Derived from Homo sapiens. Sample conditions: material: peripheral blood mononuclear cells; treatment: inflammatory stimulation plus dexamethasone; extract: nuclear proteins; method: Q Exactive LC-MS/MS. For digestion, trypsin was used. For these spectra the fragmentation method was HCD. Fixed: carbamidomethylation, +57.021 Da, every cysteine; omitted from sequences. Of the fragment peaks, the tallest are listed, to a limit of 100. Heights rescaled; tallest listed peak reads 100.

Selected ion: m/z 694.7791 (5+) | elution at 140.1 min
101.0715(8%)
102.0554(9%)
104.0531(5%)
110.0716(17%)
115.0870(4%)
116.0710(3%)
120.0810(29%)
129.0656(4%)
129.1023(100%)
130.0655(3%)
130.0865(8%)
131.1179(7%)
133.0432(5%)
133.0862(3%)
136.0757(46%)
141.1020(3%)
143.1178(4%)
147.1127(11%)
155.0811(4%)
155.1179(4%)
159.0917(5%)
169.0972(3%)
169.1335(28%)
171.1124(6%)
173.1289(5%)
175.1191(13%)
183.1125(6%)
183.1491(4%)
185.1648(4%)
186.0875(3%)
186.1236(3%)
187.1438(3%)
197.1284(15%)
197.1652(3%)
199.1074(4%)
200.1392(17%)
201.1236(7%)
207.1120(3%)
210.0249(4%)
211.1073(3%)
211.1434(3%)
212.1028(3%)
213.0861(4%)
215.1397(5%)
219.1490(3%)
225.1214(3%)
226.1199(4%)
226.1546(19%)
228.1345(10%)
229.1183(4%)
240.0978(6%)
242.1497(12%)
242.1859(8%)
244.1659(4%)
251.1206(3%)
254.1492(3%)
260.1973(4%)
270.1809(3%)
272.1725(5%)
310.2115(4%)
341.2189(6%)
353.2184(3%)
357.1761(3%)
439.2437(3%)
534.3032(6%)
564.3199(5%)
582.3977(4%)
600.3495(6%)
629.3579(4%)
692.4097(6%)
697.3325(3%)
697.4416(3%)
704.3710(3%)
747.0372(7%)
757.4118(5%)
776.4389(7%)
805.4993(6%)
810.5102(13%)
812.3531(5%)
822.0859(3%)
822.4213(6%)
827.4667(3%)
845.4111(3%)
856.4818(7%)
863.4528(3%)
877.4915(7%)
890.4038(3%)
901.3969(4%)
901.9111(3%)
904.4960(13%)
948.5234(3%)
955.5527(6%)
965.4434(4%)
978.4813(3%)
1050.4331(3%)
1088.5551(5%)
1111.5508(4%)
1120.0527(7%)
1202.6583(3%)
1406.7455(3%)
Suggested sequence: IKLQVLDPVPKPVIKIEKIEDM(ox)DDNCYLK (prob. 90%)
Mods: oxidation on M22
Elemental formula: C156H261N37O47S2
Calculated monoisotopic mass: 3468.8612 Da
Organism: Homo sapiens
Precursor neutral mass: 3468.859 Da
Order taken from the database: I1-K2, L3-V5, L6-D7, P8-V9, P10-K11, P12-I14, I16-D23, N25-Y27
Explained peaks:
129.1023 → y1-H2O
136.0757 → Y immonium
169.1335 → b3-H2O(2+)
810.5102 → b7
147.1127 → y1
102.0554 → E immonium
130.0865 → y1-NH3
242.1859 → b2
101.0715 → Q immonium
1120.0527 → y18(2+)
747.0372 → y18(3+)
341.2189 → internal-LQV
822.4213 → y20(3+) 13C
812.3531 → y6
133.0432 → C(cam) immonium
104.0531 → M immonium
260.1973 → y2
582.3977 → b5
310.2115 → internal-PVI
901.3969 → y14(2+)
965.4434 → y15(2+)
697.3325 → y5
822.0859 → y20(3+)